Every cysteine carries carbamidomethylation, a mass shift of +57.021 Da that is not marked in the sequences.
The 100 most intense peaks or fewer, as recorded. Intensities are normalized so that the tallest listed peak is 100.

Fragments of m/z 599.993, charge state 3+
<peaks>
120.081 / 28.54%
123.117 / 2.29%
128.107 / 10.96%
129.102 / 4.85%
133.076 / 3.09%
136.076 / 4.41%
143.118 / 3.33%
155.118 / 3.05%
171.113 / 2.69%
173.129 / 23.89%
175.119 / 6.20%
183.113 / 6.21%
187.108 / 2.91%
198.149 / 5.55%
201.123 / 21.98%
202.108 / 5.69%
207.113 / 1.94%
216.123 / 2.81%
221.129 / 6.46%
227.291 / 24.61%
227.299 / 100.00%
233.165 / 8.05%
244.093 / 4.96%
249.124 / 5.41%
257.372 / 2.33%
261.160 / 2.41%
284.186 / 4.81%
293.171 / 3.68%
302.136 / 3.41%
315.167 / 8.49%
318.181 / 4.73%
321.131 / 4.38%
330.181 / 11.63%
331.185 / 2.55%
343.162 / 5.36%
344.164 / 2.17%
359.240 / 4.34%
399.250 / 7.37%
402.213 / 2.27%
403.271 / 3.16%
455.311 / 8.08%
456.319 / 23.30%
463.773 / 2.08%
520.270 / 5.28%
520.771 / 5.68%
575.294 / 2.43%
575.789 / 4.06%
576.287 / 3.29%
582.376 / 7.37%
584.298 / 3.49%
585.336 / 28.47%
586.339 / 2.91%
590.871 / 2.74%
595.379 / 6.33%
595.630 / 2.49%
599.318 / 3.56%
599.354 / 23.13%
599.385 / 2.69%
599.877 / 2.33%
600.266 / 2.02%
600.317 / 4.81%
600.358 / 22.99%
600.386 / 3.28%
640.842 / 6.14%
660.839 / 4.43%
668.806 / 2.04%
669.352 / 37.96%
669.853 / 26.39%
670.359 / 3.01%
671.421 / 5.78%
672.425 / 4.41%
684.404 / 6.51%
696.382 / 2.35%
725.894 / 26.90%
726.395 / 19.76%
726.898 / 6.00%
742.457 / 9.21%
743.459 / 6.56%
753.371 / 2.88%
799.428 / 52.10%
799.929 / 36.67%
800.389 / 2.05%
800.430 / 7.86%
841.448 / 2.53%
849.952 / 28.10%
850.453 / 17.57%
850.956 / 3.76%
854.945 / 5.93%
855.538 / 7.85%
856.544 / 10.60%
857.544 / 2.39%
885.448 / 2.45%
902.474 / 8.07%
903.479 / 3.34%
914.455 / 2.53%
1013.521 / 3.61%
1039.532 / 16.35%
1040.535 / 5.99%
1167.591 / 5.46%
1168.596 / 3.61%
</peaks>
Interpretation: VTFLGLQHW[+31.9898]VPELAR
Certainty: 0.90
Mods: dioxidation on W9 | Formula: C84H128N22O22 | Share of listed intensity explained: 56% | Bond coverage: 12 of 14 | Protein: Lactadherin (MFGE8, Q08431) | Position in protein: 93-107 | Species: Homo sapiens | Order not fixed by the main ion series: P11-E12, L13-A14
What each peak is: {"175.119": "y1+", "359.240": "y3+", "585.336": "y5+", "293.171": "y5++", "684.404": "y6+", "902.474": "y7+", "1039.532": "y8+", "520.270": "y8++", "1167.591": "y9+", "584.298": "y9++", "640.842": "y10++", "669.352": "y11++", "725.894": "y12++", "799.428": "y13++", "849.952": "y14++", "201.123": "b2+", "885.448": "y7-NH3+", "575.294": "y9-H2O++", "575.789": "y9-NH3++", "660.839": "y11-NH3++", "183.113": "b2-H2O+", "330.181": "b3-H2O+", "173.129": "a2+", "143.118": "int(LG-CO)", "171.113": "int(LG)", "221.129": "int(TF-CO)", "233.165": "int(FL-CO)", "249.124": "int(TF)", "261.160": "int(FL)", "318.181": "int(FLG)", "120.081": "imm F", "331.185": "b3-H2O+ 13C", "520.771": "y8++ 13C", "576.287": "y9-NH3++ 13C", "586.339": "y5+ 13C", "669.853": "y11++ 13C", "670.359": "y11++ 13C2", "726.395": "y12++ 13C", "726.898": "y12++ 13C2", "799.929": "y13++ 13C", "800.430": "y13++ 13C2", "850.453": "y14++ 13C", "850.956": "y14++ 13C2", "903.479": "y7+ 13C", "1040.535": "y8+ 13C", "1168.596": "y9+ 13C"}

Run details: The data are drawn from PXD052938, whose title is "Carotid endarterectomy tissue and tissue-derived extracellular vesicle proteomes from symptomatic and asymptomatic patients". The sample was prepared from Homo sapiens. Digestion was done with trypsin. Precursors were fragmented using HCD; instrument: Orbitrap Exploris 480.